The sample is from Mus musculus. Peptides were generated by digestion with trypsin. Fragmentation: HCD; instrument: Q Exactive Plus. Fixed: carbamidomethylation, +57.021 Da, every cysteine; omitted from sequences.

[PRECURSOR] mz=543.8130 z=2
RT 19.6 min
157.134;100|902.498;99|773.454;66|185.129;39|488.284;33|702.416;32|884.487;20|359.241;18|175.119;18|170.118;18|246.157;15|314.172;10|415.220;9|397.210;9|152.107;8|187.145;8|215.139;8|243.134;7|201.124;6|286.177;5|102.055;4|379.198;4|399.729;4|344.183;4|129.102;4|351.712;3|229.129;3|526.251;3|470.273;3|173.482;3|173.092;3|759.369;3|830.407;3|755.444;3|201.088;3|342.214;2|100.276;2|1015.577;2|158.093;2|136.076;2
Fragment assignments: 175.119 y1; 246.157 y2; 359.241 y3; 488.284 y4; 702.416 y5; 351.712 y5^2+; 773.454 y6; 902.498 y7; 1015.577 y8; 185.129 b2; 314.172 b3; 158.093 y1-NH3; 229.129 y2-NH3; 342.214 y3-NH3; 470.273 y4-H2O; 755.444 y6-H2O; 884.487 y7-H2O; 157.134 a2; 286.177 a3; 173.092 internal-EA-CO; 201.088 internal-EA; 215.139 internal-LE-CO; 243.134 internal-LE; 344.183 internal-K(hib)E; 397.210 internal-EAK(hib)-H2O; 415.220 internal-EAK(hib); 102.055 immonium E
Best candidate: ALEAK(hib)ELAR
Reliability: 0.90
Mods: hydroxyisobutyrylation on K5
Formula: C47H83N13O16
Theoretical neutral mass: 1085.6081 Da
Error: +3.1 ppm
Intensity explained: 89%
Cleavages seen: 8 of 8
Measured neutral mass: 1085.611 Da
Residues whose order the peaks leave open: none